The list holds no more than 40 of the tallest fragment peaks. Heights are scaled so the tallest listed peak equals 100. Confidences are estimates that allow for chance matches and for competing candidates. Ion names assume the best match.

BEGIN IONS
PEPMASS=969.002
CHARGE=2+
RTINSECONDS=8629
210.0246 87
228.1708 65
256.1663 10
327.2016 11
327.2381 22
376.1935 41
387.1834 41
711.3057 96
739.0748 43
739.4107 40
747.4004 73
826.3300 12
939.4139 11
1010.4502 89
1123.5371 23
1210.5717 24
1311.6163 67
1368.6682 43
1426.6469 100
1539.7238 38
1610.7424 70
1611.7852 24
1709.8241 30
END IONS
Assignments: 228.1708 -> b2; 327.2381 -> b3; 376.1935 -> y3; 711.3057 -> y6; 826.3300 -> y7; 939.4139 -> y8; 1010.4502 -> y9; 1123.5371 -> y10; 1210.5717 -> y11; 1311.6163 -> y12; 1426.6469 -> y13; 1539.7238 -> y14; 1709.8241 -> y16
Peptide: VKVALDTSIALDGYDSNR (confidence 0.99)
Formula: C83H137N23O30; Theoretical neutral mass: 1935.9902 Da; Matched intensity: 58%; Cleavages seen: 12 of 17; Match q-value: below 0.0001; From protein: Sulfate adenylyltransferase subunit 1 (cysNC, Q88NA8); Organism: Pseudomonas putida; Order not shown by the fragments: V1-K2, G13-D15, S16-R18

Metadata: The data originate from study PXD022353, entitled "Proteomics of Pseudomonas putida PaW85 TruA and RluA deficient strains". Species sampled: Pseudomonas putida KT2440. Conditions of this sample: strain: PaW85 (KT2440 isogenic); material: whole cells; genotype: rluA deletion; medium: M9 glucose + casamino acids; time: mid-log phase. Proteolytic enzyme: trypsin. Mass spectrometer: LTQ Orbitrap XL.